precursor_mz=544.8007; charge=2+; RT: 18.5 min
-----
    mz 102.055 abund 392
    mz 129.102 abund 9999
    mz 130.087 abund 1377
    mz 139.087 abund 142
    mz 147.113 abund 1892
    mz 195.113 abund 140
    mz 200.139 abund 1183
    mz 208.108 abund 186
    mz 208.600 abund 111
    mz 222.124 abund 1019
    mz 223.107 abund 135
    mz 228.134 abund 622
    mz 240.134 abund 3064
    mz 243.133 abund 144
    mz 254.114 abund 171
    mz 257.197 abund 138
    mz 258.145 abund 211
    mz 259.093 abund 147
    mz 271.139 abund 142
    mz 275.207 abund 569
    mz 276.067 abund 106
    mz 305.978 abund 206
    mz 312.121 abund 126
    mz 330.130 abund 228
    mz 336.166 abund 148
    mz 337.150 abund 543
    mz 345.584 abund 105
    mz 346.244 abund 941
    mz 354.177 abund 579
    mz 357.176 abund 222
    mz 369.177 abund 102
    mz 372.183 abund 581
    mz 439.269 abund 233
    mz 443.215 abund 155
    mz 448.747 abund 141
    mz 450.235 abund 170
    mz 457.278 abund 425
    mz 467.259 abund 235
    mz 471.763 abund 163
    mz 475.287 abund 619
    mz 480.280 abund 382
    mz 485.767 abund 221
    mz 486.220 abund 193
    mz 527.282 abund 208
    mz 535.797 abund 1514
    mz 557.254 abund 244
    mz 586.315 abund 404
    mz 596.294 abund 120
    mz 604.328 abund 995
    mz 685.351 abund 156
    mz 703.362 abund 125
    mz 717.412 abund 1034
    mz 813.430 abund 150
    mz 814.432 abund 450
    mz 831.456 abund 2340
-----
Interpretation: EKNLEEAKK
Reliability: 0.99
Modifications: none | Elemental formula: C46H81N13O17 | Theoretical neutral mass: 1087.5873 Da | Precursor mass error: -0.5 ppm | Explained intensity: 86% | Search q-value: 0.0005 | From protein: Asparagine--tRNA ligase, cytoplasmic (NARS1, O43776) | Taxon: Homo sapiens | Observed mass: 1087.587 Da | Order not fixed by the main ion series: none
Peak identities:
-----
    mz 102.055 abund 392 "a1"
    mz 129.102 abund 9999 "y1-H2O"
    mz 130.087 abund 1377 "y1-NH3"
    mz 139.087 abund 142 "n/a"
    mz 147.113 abund 1892 "y1"
    mz 195.113 abund 140 "n/a"
    mz 200.139 abund 1183 "int(AK)"
    mz 208.108 abund 186 "n/a"
    mz 208.600 abund 111 "n/a"
    mz 222.124 abund 1019 "n/a"
    mz 223.107 abund 135 "n/a"
    mz 228.134 abund 622 "int(NL)"
    mz 240.134 abund 3064 "b2-H2O"
    mz 243.133 abund 144 "int(LE)"
    mz 254.114 abund 171 "n/a"
    mz 257.197 abund 138 "y2-H2O"
    mz 258.145 abund 211 "b2"
    mz 259.093 abund 147 "int(EE)"
    mz 271.139 abund 142 "n/a"
    mz 275.207 abund 569 "y2"
    mz 276.067 abund 106 "n/a"
    mz 305.978 abund 206 "n/a"
    mz 312.121 abund 126 "int(EEA-H2O)"
    mz 330.130 abund 228 "int(EEA)"
    mz 336.166 abund 148 "n/a"
    mz 337.150 abund 543 "n/a"
    mz 345.584 abund 105 "n/a"
    mz 346.244 abund 941 "y3"
    mz 354.177 abund 579 "b3-H2O"
    mz 357.176 abund 222 "int(NLE)"
    mz 369.177 abund 102 "n/a"
    mz 372.183 abund 581 "b3"
    mz 439.269 abund 233 "n/a"
    mz 443.215 abund 155 "int(LEEA)"
    mz 448.747 abund 141 "n/a"
    mz 450.235 abund 170 "n/a"
    mz 457.278 abund 425 "y4-H2O"
    mz 467.259 abund 235 "b4-H2O"
    mz 471.763 abund 163 "y8-NH3²⁺"
    mz 475.287 abund 619 "y4"
    mz 480.280 abund 382 "y8²⁺"
    mz 485.767 abund 221 "n/a"
    mz 486.220 abund 193 "int(NLEE)"
    mz 527.282 abund 208 "n/a"
    mz 535.797 abund 1514 "p-H2O²⁺"
    mz 557.254 abund 244 "n/a"
    mz 586.315 abund 404 "y5-H2O"
    mz 596.294 abund 120 "n/a"
    mz 604.328 abund 995 "y5"
    mz 685.351 abund 156 "n/a"
    mz 703.362 abund 125 "n/a"
    mz 717.412 abund 1034 "y6"
    mz 813.430 abund 150 "n/a"
    mz 814.432 abund 450 "y7-NH3"
    mz 831.456 abund 2340 "y7"
-----

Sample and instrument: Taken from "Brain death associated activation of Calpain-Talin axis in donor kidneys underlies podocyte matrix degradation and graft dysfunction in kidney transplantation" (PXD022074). Sampled organism(s): Homo sapiens. The proteins underwent trypsin digestion. Instrument | Q Exactive HF.